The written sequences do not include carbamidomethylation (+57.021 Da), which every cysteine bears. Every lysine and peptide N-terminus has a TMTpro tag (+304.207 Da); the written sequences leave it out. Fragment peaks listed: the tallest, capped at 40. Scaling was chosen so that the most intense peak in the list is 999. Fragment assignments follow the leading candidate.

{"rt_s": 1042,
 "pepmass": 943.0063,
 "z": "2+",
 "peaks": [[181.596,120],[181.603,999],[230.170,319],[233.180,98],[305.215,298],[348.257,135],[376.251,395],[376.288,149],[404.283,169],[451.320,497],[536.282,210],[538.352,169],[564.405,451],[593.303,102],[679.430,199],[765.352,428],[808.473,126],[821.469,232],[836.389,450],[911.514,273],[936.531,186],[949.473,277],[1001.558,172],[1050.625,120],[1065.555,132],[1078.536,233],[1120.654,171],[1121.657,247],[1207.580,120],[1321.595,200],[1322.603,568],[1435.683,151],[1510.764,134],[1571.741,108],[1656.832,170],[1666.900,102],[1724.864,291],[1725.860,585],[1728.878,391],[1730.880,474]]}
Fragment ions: y1 (451.320) | y2 (564.405) | y3 (679.430) | y4 (808.473) | y5 (936.531) | y7 (1120.654) | b1 (376.251) | b2 (536.282) | b3 (593.303) | b5 (765.352) | b6 (836.389) | b7 (949.473) | b10 (1321.595) | a1 (348.257) | cleaved tag (305.215)
Sequence: ACGGDAIQEDLK
Confidence in the match: confident, 99%
Also possible: nothing close
Modified residues: only the fixed ones
Elemental formula: C67[13C]14H135N17[15N]4O27S
Monoisotopic mass: 1883.9908 Da
Mass error: +3.8 ppm
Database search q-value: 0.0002
Measured neutral mass: 1883.998 Da
Order taken from the database: G4-D5

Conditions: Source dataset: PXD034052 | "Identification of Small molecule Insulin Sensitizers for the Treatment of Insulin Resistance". Sample source (organism): Mus musculus. Sample details: multiplex: pooled TMTpro-16plex channels of mixed experimental conditions. Enzyme: trypsin. Tandem mass spectra were obtained on Orbitrap Eclipse by means of HCD fragmentation.